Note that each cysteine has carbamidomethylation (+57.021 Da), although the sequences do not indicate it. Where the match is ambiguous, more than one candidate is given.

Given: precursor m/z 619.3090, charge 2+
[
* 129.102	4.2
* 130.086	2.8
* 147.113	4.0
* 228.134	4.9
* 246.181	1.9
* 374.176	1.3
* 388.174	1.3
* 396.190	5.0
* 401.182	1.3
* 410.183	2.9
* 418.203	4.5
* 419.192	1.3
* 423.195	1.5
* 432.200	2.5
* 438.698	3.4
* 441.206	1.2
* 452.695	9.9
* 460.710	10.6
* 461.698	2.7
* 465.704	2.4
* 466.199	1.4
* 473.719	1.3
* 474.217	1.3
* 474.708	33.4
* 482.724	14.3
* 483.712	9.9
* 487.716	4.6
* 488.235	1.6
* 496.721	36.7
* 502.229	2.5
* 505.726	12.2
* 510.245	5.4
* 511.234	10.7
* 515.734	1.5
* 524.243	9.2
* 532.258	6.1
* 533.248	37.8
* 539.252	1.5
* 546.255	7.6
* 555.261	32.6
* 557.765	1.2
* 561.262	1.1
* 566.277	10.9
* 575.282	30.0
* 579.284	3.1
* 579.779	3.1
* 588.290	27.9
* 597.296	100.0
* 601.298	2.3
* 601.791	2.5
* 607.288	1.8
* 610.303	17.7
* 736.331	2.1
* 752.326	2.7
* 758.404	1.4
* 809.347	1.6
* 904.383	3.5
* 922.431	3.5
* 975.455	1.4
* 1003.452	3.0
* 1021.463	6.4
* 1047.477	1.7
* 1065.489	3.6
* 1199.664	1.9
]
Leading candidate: unassigned
Precursor neutral mass: 1236.603 Da

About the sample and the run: Digestion protease: trypsin. Acquisition: HCD on Orbitrap Exploris 480.